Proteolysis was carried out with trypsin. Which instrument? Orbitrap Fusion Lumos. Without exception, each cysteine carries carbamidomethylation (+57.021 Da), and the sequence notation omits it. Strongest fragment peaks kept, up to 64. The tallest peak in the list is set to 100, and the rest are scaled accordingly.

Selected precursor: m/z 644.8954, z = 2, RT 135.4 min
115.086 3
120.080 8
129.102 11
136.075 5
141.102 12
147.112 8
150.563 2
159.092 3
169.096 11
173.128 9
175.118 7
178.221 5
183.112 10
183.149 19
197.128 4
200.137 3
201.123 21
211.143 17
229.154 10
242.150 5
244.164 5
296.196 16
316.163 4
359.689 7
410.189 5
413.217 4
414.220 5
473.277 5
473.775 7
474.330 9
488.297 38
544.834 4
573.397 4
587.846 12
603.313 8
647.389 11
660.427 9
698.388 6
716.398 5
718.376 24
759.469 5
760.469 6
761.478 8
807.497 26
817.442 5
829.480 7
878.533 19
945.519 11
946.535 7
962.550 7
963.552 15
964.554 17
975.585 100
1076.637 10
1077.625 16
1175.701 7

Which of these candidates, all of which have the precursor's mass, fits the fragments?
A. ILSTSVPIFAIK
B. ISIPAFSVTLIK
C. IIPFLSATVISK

Which one? B, ISIPAFSVTLIK. Matched fragment ions of the b and y series: 4 for A, 12 for B and 2 for C.

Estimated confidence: very strong
Fragment annotation: 120.08 imm F; 129.10 y1-H2O; 141.10 int PA-CO; 147.11 y1; 169.10 int PA; 173.13 a2; 183.11 b2-H2O; 183.15 int IP-CO; 201.12 b2; 211.14 int IP; 296.20 b3-H2O; 316.16 int PAF; 474.33 y4; 488.30 y9++; 544.83 y10++; 573.40 y5; 603.31 int PAFSVT; 660.43 y6; 698.39 b7-H2O; 716.40 b7; 807.50 y7; 878.53 y8; 975.59 y9; 1175.70 y11